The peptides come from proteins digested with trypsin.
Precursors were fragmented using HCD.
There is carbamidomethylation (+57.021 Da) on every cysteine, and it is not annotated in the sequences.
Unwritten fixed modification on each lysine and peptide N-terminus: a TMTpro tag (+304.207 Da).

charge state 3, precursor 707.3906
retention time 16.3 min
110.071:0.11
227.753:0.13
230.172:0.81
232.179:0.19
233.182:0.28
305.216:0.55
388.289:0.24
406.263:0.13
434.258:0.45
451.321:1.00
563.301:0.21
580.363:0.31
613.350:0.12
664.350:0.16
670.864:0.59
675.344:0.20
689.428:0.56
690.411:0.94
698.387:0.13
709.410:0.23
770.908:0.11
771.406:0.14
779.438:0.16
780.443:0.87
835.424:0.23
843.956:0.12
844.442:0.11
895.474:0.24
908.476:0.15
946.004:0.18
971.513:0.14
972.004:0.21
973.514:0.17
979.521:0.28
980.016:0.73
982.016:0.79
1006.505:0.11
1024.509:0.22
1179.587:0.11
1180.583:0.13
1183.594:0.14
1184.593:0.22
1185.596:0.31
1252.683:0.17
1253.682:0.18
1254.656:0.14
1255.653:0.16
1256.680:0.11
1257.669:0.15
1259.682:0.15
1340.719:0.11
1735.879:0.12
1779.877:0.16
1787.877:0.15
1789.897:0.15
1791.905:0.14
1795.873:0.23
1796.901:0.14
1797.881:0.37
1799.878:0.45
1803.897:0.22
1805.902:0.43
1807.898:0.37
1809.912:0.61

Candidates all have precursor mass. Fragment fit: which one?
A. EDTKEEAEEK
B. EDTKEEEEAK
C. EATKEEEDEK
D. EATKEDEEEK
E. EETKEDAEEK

Option E: EETKEDAEEK.

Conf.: confident
Peaks accounted for: 305.216 whole tag, 406.263 a(1), 434.258 b(1), 451.321 y(1), 563.301 b(2), 580.363 y(2), 613.350 b(5)^2, 664.350 b(3), 670.864 b(6)^2, 709.410 y(3), 770.908 b(8)^2, 771.406 b(8)^2 M+1, 779.438 y(8)^2, 780.443 y(4), 835.424 b(9)^2, 843.956 y(9)^2, 895.474 y(5), 1006.505 y(6)-18, 1024.509 y(6), 1340.719 b(6)